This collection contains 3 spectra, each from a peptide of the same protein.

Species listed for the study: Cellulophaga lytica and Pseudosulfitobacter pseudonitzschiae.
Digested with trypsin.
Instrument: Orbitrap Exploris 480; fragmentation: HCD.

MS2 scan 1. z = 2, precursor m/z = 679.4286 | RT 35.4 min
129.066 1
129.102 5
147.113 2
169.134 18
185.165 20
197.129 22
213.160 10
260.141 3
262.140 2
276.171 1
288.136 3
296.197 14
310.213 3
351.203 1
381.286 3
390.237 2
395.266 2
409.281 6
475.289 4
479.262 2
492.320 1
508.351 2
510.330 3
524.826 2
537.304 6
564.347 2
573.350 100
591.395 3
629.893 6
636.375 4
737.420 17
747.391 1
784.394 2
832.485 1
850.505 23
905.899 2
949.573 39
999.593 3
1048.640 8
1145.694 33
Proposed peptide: VLPVVITVFKDK [0.99]
Fragment assignments:
y1-H2O 129.102
y1 147.113
int. PV-CO 169.134
a2 185.165
int. PV 197.129
b2 213.160
y2 262.140
int. FK 276.171
int. PVV 296.197
b3 310.213
a4 381.286
y3 390.237
b4 409.281
y8^2 475.289
b5 508.351
int. PVVIT 510.330
y9^2 524.826
y4 537.304
y10-H2O^2 564.347
y10^2 573.350
y11^2 629.893
y5 636.375
y6 737.420
y7 850.505
y8 949.573
y9 1048.640
y10 1145.694

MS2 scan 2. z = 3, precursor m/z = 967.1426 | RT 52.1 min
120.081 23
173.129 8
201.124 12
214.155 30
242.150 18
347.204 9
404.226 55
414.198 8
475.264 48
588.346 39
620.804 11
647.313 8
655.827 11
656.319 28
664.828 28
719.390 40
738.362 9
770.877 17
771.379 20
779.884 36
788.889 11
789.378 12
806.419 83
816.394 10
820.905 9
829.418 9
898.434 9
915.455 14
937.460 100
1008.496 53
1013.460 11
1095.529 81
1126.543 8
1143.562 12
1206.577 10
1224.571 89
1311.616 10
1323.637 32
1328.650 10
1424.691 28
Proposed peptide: QIAEDKMVDLNAFTVESAMSMIAGTAR [0.99]
Fragment assignments:
F immonium 120.081
int. TV-CO 173.129
int. TV 201.124
a2 214.155
b2 242.150
y3 347.204
y4 404.226
int. DLNA 414.198
y5 475.264
y6 588.346
b11-NH3^2 620.804
b12-H2O^2 655.827
b12-NH3^2 656.319
b12^2 664.828
y7 719.390
b13^2 738.362
b14-H2O^2 779.884
b14^2 788.889
y8 806.419
b7 816.394
b15-H2O^2 829.418
b8-NH3 898.434
b8 915.455
y9 937.460
y10 1008.496
b9-NH3 1013.460
y11 1095.529
b10-NH3 1126.543
b10 1143.562
y12 1224.571
b12-NH3 1311.616
y13 1323.637
b12 1328.650
y14 1424.691

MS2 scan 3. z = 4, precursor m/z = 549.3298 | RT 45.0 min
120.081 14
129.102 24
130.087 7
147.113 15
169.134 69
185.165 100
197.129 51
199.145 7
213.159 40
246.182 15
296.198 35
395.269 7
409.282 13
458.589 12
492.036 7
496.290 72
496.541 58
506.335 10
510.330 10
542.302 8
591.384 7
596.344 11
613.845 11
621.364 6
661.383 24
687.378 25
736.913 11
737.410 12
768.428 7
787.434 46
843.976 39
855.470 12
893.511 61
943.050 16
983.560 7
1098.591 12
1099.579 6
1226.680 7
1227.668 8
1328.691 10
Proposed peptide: VLPVVITVFKDKSFDFIVK [0.99]
Fragment assignments:
F immonium 120.081
y1-H2O 129.102
y1-NH3 130.087
y1 147.113
int. PV-CO 169.134
a2 185.165
int. PV 197.129
int. VV 199.145
b2 213.159
y2 246.182
int. PVV 296.198
b4 409.282
y11^3 458.589
y17^4 496.290
y17^4+i 496.541
y4 506.335
int. PVVIT 510.330
y10^2 613.845
y5 621.364
y17^3 661.383
y11^2 687.378
y12^2 736.913
y12^2+i 737.410
y6 768.428
y13^2 787.434
y14^2 843.976
y7 855.470
y15^2 893.511
y16^2 943.050
y8 983.560
y9 1098.591
y10 1226.680

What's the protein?
Large ribosomal subunit protein uL11 (rplK, F0RA34, Cellulophaga lytica).

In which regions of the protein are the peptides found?
VLPVVITVFKDK (53-64), VLPVVITVFKDKSFDFIVK (53-71), QIAEDKMVDLNAFTVESAMSMIAGTAR (107-133).

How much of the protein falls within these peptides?
46 of 145 residues (32%).